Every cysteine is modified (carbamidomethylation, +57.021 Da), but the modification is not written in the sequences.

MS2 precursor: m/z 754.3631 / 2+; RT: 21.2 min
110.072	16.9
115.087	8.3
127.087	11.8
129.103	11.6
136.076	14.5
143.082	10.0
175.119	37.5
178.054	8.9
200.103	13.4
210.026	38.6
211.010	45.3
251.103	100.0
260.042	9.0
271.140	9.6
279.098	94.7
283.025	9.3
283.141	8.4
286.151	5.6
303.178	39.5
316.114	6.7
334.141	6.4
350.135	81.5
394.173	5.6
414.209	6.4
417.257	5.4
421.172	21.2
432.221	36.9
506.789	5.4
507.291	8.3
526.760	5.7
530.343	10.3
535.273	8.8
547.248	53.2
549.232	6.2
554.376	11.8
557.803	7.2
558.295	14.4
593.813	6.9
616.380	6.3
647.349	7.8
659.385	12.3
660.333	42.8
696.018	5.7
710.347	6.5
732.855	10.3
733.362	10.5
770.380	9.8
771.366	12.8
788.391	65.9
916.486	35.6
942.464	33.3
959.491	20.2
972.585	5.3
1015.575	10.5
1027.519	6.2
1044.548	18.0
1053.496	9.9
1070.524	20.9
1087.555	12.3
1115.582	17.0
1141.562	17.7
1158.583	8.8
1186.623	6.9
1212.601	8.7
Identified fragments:
a2: 251.10
b2: 279.10
b3: 350.14
y6: 788.39
y4: 547.25
y5: 660.33
y2: 303.18
y1: 175.12
y3: 432.22
y7-NH3: 942.46
b4: 421.17
y8-NH3: 1070.52
y7: 959.49
y9-NH3: 1141.56
imm. Y: 136.08
internal AQ: 200.10
y6-NH3: 771.37
y8: 1087.56
internal AA: 143.08
y6-H2O: 770.38
internal AAQ: 271.14
y9: 1158.58
y8-H2O^2: 535.27
y10-NH3: 1212.60
internal AA-CO: 115.09
y3-H2O: 414.21
b5: 549.23
y2-NH3: 286.15
Putative peptide: DYAAQK[+43.0058]QIDEQR
Match probability: 90%
Molecular formula: C62H98N20O24; Error: +3.6 ppm; Intensity explained: 65%; Bonds covered: 10 of 11; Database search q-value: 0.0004; Precursor neutral mass: 1506.712 Da

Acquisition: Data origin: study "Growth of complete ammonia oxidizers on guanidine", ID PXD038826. The sample is from Candidatus Nitrospira inopinata. enzyme=trypsin. Tandem mass spectra were obtained on Q Exactive HF by means of HCD fragmentation.